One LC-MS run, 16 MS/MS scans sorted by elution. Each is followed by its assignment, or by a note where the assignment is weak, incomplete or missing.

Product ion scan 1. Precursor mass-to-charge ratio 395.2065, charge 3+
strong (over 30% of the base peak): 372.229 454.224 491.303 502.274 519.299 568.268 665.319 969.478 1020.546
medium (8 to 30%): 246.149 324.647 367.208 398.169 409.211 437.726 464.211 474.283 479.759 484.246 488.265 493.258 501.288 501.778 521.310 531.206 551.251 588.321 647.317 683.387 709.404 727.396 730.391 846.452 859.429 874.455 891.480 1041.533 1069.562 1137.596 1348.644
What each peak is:
m/z 454.224: y4
m/z 568.268: y5 +N
m/z 665.319: y6 +P
m/z 372.229: b3 +RSK
m/z 519.299: b4 +F
m/z 730.391: b6 +PN
m/z 409.211: b7^2+ +S
m/z 874.455: b8 +G
m/z 437.726: b8^2+
m/z 501.778: b9^2+ +K
m/z 551.251: y5-NH3
m/z 647.317: y6-H2O
m/z 324.647: y6-NH3^2+
m/z 501.288: b4-H2O
m/z 502.274: b4-NH3
m/z 493.258: b9-NH3^2+
m/z 491.303: a4
m/z 846.452: a8
m/z 484.246: internal PNSGK
Possible identities:
1) RSKFPNSGKY	confident, 99%
PTMs: none
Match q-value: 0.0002

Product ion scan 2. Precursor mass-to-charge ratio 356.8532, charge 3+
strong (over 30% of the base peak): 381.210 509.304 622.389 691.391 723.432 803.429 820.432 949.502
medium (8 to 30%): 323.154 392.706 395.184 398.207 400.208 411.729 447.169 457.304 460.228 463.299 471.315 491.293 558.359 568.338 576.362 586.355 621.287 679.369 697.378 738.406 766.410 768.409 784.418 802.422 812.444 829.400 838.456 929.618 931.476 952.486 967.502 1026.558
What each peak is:
m/z 381.210: y3 +KSF
m/z 509.304: y4 +K
m/z 622.389: y5 +I
m/z 723.432: y6 +T
m/z 838.456: y7 +D
m/z 967.502: y8 +E
m/z 447.169: b4
m/z 491.293: y4-H2O
m/z 400.208: b7-NH3^2+
m/z 457.304: internal IKKS
Possible identities:
1) TEDTIKKSF	confident, 99%
PTMs: none
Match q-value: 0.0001

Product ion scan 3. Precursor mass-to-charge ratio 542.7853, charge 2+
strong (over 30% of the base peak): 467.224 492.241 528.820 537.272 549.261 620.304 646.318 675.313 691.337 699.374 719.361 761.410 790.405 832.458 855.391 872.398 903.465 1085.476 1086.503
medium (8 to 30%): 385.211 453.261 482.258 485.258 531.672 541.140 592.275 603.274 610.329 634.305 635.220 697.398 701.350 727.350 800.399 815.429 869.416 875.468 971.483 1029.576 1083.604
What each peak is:
m/z 872.398: y7
m/z 971.483: y8 +V
m/z 761.410: b6
m/z 832.458: b7 +A
m/z 903.465: b8 +A
m/z 855.391: y7-NH3
m/z 453.261: b4-NH3
m/z 815.429: b7-NH3
m/z 549.261: internal KEYQ
Possible identities:
1) IVKEYQAAY	confident, 99%
PTMs: none
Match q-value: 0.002

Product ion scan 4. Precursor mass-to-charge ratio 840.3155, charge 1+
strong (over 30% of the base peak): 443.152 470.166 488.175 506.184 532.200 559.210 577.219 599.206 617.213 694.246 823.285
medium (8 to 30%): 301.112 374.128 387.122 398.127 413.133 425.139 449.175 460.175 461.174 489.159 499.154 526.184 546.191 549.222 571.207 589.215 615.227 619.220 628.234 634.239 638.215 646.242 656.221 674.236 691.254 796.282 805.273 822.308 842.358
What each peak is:
m/z 449.175: y5
m/z 506.184: b4
m/z 577.219: b5 +A
m/z 634.239: b6 +G
m/z 691.254: b7 +G
m/z 546.191: y6-H2O
m/z 694.246: y7-NH3
m/z 488.175: b4-H2O
m/z 489.159: b4-NH3
m/z 559.210: b5-H2O
m/z 617.213: b6-NH3
m/z 674.236: b7-NH3
m/z 549.222: a5
m/z 822.308: parent-H2O
m/z 823.285: parent-NH3
m/z 301.112: internal DNA
Possible identities:
1) EFDNAGGM	confident, 99%
PTMs: none
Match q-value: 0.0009

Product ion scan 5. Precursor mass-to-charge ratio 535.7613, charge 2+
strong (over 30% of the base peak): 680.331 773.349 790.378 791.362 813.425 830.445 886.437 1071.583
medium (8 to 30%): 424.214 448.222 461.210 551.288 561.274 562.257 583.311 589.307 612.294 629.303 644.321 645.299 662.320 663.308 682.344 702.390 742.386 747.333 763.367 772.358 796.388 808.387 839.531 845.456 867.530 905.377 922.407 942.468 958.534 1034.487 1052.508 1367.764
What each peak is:
m/z 629.303: y5
m/z 742.386: y6 +L
m/z 813.425: y7 +A
m/z 942.468: y8 +E
m/z 680.331: b6
m/z 808.387: b7 +Q
m/z 424.214: b4-H2O
m/z 561.274: b5-H2O
m/z 562.257: b5-NH3
m/z 662.320: b6-H2O
m/z 663.308: b6-NH3
m/z 790.378: b7-H2O
m/z 791.362: b7-NH3
m/z 922.407: b8-NH3
m/z 461.210: b8-H2O^2+
Possible identities:
1) QEALHTQML	confident, 99%
PTMs: none
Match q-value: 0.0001

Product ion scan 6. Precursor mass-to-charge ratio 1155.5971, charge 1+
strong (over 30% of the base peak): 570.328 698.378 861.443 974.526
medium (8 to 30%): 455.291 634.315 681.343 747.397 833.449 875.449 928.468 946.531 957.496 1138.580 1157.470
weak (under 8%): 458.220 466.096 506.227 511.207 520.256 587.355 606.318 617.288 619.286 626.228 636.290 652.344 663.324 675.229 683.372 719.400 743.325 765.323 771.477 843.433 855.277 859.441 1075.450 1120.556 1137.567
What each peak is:
m/z 458.220: y3 +YLY
m/z 928.468: y7
m/z 455.291: b4
m/z 570.328: b5 +D
m/z 698.378: b6 +Q
m/z 861.443: b7 +Y
m/z 974.526: b8 +L
m/z 681.343: b6-NH3
m/z 843.433: b7-H2O
m/z 957.496: b8-NH3
m/z 833.449: a7
m/z 946.531: a8
m/z 1137.567: parent-H2O
m/z 1138.580: parent-NH3
m/z 506.227: internal VDQY
Possible identities:
1) VQKVDQYLY	confident, 99%
PTMs: none
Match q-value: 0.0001

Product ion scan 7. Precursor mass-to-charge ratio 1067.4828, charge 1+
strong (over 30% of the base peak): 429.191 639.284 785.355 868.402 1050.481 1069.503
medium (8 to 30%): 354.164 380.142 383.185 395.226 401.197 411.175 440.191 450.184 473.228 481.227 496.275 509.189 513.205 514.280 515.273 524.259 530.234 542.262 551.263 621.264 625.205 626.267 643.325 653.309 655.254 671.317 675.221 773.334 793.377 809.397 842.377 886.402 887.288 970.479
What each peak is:
m/z 639.284: y5
m/z 809.397: y7 +GI
m/z 429.191: b4
m/z 542.262: b5 +I
m/z 671.317: b6 +E
m/z 785.355: b7 +N
m/z 886.402: b8 +T
m/z 509.189: y4-NH3
m/z 621.264: y5-H2O
m/z 411.175: b4-H2O
m/z 524.259: b5-H2O
m/z 653.309: b6-H2O
m/z 868.402: b8-H2O
m/z 401.197: a4
m/z 514.280: a5
m/z 643.325: a6
Possible identities:
1) EEGIIENTY	tentative, 50%
2) EEGLIENTY	tentative, 50%
These differ only by I and L, which have the same mass.

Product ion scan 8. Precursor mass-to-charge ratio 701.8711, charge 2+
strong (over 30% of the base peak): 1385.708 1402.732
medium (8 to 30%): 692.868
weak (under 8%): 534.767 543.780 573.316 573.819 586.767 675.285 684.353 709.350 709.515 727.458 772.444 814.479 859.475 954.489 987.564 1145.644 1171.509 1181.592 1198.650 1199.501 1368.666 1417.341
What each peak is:
m/z 772.444: y6
m/z 859.475: y7 +S
m/z 987.564: y8 +K
m/z 1145.644: y10 +SA
m/z 573.316: y10^2+
m/z 1198.650: b11
m/z 954.489: b9-NH3
m/z 534.767: b10-NH3^2+
m/z 692.868: parent-H2O^2+
m/z 1402.732: parent
Possible identities:
1) QESAKSARLNLW	fairly confident, 90%
PTMs: none
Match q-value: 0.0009

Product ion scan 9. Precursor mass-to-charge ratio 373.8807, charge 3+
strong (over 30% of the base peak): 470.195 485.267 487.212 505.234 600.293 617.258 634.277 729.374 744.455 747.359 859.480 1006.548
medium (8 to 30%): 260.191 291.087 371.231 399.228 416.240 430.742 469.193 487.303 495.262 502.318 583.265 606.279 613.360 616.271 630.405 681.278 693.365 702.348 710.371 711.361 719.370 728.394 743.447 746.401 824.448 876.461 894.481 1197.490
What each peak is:
m/z 260.191: y2 +KL
m/z 502.318: y4 +EI
m/z 630.405: y5 +K
m/z 744.455: y6 +N
m/z 859.480: y7 +D
m/z 1006.548: y8 +F
m/z 747.359: b6
m/z 495.262: y8-NH3^2+
m/z 719.370: a6
m/z 371.231: internal KEI
m/z 485.267: internal NKEI
m/z 487.212: internal DNKE
m/z 505.234: internal FDNK
Possible identities:
1) IFDNKEIKL	confident, 99%
PTMs: none
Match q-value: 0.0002

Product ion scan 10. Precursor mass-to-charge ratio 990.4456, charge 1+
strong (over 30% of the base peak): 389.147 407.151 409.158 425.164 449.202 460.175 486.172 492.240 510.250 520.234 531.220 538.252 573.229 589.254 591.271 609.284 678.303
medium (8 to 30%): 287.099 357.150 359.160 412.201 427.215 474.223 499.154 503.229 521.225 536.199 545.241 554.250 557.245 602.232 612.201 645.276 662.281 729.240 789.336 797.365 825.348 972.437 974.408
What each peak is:
m/z 425.164: b4
m/z 538.252: b5 +I
m/z 609.284: b6 +A
m/z 825.348: b8 +SE
m/z 407.151: b4-H2O
m/z 520.234: b5-H2O
m/z 591.271: b6-H2O
m/z 678.303: b7-H2O
m/z 510.250: a5
m/z 797.365: a8
m/z 972.437: parent-H2O
Possible identities:
1) SYSSIASEF	fairly confident, 90%
PTMs: none
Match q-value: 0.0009

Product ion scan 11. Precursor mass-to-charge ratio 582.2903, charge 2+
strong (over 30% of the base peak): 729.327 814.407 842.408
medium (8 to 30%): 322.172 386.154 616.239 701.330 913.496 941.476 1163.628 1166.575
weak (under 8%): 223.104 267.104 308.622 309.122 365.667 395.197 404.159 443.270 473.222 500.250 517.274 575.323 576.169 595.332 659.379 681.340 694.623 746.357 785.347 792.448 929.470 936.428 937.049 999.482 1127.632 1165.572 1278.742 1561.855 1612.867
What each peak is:
m/z 223.104: y2 +GF
m/z 322.172: y3 +V
m/z 267.104: b2 +HE
m/z 404.159: b3 +H
m/z 616.239: b5 +PD
m/z 308.622: b5^2+
m/z 729.327: b6 +L
m/z 842.408: b7 +I
m/z 941.476: b8 +V
m/z 386.154: b3-H2O
m/z 701.330: a6
m/z 814.407: a7
m/z 595.332: internal PDLIVG
Possible identities:
1) HEHPDLIVGF	confident, 99%
PTMs: none
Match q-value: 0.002

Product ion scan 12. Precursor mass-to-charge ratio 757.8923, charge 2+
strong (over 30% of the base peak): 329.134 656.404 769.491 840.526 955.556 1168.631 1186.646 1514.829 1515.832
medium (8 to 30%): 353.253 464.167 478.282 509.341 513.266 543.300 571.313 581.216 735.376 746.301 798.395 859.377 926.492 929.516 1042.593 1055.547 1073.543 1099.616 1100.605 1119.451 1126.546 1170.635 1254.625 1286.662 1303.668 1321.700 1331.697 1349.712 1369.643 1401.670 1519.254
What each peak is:
m/z 746.301: y7
m/z 859.377: y8 +I
m/z 1126.546: y11 +PAV
m/z 1254.625: y12 +K
m/z 1401.670: y13 +F
m/z 656.404: b6
m/z 769.491: b7 +I
m/z 840.526: b8 +A
m/z 955.556: b9 +D
m/z 478.282: b9^2+
m/z 1042.593: b10 +S
m/z 1099.616: b11 +G
m/z 1186.646: b12 +S
m/z 1349.712: b13 +Y
m/z 1168.631: b12-H2O
m/z 1331.697: b13-H2O
m/z 1321.700: a13
Possible identities:
1) LFKPAVIADSGSYF	confident, 99%
PTMs: none
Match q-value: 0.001

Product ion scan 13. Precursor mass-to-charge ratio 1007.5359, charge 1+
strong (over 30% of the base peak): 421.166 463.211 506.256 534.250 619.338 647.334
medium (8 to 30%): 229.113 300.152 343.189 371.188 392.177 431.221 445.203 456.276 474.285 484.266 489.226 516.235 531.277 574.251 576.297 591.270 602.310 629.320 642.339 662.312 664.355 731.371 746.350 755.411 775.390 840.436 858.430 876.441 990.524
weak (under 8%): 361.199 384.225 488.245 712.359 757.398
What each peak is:
m/z 361.199: y3 +QTL
m/z 474.285: y4 +L
m/z 463.211: b4
m/z 534.250: b5 +A
m/z 647.334: b6 +L
m/z 775.390: b7 +Q
m/z 876.441: b8 +T
m/z 343.189: y3-H2O
m/z 456.276: y4-H2O
m/z 642.339: y6-H2O
m/z 755.411: y7-H2O
m/z 445.203: b4-H2O
m/z 516.235: b5-H2O
m/z 629.320: b6-H2O
m/z 757.398: b7-H2O
m/z 858.430: b8-H2O
m/z 506.256: a5
m/z 619.338: a6
m/z 990.524: parent-NH3
m/z 229.113: internal LD
m/z 300.152: internal LDA
m/z 392.177: internal YLD
Possible identities:
1) AYLDALQTL	confident, 99%
PTMs: none
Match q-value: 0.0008

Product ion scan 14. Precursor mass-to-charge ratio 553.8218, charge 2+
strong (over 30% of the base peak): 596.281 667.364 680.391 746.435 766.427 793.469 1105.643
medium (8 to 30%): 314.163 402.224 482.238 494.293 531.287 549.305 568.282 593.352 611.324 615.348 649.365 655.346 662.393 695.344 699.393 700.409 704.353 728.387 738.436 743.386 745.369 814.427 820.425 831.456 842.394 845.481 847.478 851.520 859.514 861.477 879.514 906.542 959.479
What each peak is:
m/z 494.293: y4
m/z 593.352: y5 +V
m/z 680.391: y6 +S
m/z 793.469: y7 +I
m/z 906.542: y8 +L
m/z 314.163: b3 +AEL
m/z 700.409: b7
m/z 662.393: y6-H2O
m/z 402.224: internal SVSK
Possible identities:
1) AELISVSKFL	confident, 99%
PTMs: none
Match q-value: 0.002

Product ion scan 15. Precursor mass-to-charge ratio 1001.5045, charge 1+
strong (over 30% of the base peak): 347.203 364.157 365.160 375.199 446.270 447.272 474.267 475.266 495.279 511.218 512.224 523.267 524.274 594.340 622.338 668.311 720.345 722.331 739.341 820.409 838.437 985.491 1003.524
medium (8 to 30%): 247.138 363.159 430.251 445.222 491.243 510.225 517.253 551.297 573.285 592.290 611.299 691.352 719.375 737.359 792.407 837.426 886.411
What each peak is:
m/z 247.138: b2 +VF
m/z 375.199: b4 +AG
m/z 474.267: b5 +V
m/z 510.225: y4-H2O
m/z 511.218: y4-NH3
m/z 737.359: y7-H2O
m/z 347.203: a4
m/z 446.270: a5
Possible identities:
1) VFAGVFNTF	fairly confident, 90%
PTMs: none
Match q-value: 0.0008

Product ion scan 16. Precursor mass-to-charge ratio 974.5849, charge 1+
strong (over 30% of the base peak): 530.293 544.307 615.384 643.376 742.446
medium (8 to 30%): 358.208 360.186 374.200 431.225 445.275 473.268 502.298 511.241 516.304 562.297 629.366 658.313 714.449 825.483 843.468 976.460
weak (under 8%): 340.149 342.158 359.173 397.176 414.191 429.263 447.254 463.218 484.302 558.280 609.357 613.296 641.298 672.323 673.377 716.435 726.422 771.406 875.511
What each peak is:
m/z 502.298: y5
m/z 615.384: y6 +I
m/z 875.511: y8 +PY
m/z 360.186: b3 +VPY
m/z 473.268: b4 +I
m/z 530.293: b5 +G
m/z 643.376: b6 +I
m/z 742.446: b7 +V
m/z 843.468: b8 +T
m/z 484.302: y5-H2O
m/z 825.483: b8-H2O
m/z 445.275: a4
m/z 714.449: a7
m/z 374.200: internal PYI
m/z 431.225: internal PYIG
m/z 447.254: internal YIGI
m/z 544.307: internal PYIGI
Possible identities:
1) VPYIGIVTI	confident, 99%
PTMs: none
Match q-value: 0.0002
Likely interfering peptide: AEVNPFLW, 1+, precursor 975.49. Ions: b4 414.191, b5 511.241, y4 562.297, b6 658.313

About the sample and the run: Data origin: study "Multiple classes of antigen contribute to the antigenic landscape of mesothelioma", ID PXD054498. The sample derives from Homo sapiens. The study maps the HLA class I immunopeptidome of mesothelioma to find candidate vaccine antigens such as cancer-testis antigens, endogenous retrovirus peptides and modified peptides. This deposit holds four pleural effusion cell samples, one per patient with epithelioid mesothelioma, each analysed once; there is no control group. Conditions of this sample: material: pleural effusion cells; clinical group: epithelioid malignant pleural mesothelioma; extract: HLA class I peptides (W6/32 immunoprecipitation). Digestion enzyme: none used. MS used: Bruker Daltonics timsTOF series.